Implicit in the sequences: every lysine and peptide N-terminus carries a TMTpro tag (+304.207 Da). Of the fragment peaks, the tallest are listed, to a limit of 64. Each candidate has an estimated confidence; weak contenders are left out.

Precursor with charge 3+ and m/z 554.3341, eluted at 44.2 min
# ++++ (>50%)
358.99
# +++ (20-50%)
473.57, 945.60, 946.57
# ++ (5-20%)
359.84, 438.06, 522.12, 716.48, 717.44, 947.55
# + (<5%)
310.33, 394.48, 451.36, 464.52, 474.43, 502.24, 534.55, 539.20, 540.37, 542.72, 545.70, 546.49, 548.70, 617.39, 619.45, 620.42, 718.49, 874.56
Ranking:
1. AASTPAAAPPAK, 0.99
Mods: only the fixed ones
Formula: C62[13C]14H127N15[15N]4O21
Theoretical neutral mass: 1659.9805 Da
Backbone bonds with an ion: 4 of 11
Peak assignments: 451.36: y1 +K | 619.45: y3 +PA | 310.33: y3²⁺ | 716.48: y4 +P | 358.99: y4²⁺ | 394.48: y5²⁺ +A | 874.56: b7 | 438.06: b7²⁺ | 945.60: b8 +A | 473.57: b8²⁺ | 522.12: b9²⁺ +P | 464.52: b8-H2O²⁺ | 620.42: y3 isotope | 717.44: y4 isotope | 946.57: b8 isotope

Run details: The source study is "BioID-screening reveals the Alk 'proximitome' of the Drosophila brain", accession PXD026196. Sample species: Drosophila melanogaster. Streptavidin pull-down of biotinylated proteins from larval brains, on-bead LysC/trypsin digestion, TMTpro labelling, high-pH reversed-phase fractionation; nanoLC C18 on Orbitrap Fusion Lumos, data-dependent SPS-MS3 reporter quantitation. Enzyme used for proteolysis: trypsin. Acquired on Orbitrap Fusion Lumos with CID. Fragment tolerance: 0.5 m/z.